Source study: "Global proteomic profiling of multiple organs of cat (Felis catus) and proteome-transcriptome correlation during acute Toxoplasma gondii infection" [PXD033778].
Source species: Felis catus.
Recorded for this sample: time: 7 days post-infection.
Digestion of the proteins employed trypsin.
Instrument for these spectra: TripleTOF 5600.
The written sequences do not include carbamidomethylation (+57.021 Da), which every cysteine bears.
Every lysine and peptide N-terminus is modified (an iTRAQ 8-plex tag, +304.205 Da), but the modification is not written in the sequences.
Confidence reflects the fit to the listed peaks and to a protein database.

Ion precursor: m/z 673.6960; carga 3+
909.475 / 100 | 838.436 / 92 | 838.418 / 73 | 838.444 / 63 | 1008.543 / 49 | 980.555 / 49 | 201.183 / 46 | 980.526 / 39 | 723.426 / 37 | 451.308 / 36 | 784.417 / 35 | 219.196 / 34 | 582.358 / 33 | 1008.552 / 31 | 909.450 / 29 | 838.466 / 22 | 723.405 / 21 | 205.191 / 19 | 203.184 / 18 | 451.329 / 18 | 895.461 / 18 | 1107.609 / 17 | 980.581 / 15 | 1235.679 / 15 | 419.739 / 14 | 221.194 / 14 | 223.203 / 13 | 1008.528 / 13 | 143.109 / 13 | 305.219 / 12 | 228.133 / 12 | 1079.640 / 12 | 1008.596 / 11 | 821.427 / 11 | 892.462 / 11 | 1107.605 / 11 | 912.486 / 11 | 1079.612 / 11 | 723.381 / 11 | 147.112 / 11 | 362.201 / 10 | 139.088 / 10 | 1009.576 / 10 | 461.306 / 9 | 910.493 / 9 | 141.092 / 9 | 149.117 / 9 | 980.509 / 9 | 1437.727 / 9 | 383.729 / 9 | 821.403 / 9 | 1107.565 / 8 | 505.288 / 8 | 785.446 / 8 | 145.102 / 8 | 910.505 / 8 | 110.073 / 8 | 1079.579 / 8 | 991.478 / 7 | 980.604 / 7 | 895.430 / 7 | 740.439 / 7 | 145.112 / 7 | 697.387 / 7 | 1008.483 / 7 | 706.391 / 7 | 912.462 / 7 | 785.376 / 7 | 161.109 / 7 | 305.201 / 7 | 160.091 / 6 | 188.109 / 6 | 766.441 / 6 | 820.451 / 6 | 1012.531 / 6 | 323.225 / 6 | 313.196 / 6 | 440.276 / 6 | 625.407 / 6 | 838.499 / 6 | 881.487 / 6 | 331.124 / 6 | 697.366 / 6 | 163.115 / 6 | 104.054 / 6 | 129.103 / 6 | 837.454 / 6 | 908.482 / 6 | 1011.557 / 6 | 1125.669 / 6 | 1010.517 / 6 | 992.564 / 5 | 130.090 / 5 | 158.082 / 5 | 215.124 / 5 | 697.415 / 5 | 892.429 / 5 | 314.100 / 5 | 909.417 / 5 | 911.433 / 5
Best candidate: RFDDAVVQSDMK (99%)
Chemical formula: C73[13C]14H143N23[15N]2O27S; Monoisotopic mass: 2018.0716 Da; Precursor error: -2.7 ppm; Cleavages seen: 9 of 11; Organism: Felis catus; Order taken from the database: F2-D3, M11-K12
Assigned peaks:
582.358  y2
697.387  y3
784.417  y4
912.486  y5
1011.557  y6
461.306  b1
723.405  b3
362.201  b3++
838.436  b4
909.475  b5
1008.543  b6
1107.609  b7
1235.679  b8
1437.727  b10
895.461  y5-NH3
706.391  b3-NH3
821.403  b4-NH3
1079.612  a7
331.124  internal QSD
104.054  Imm-M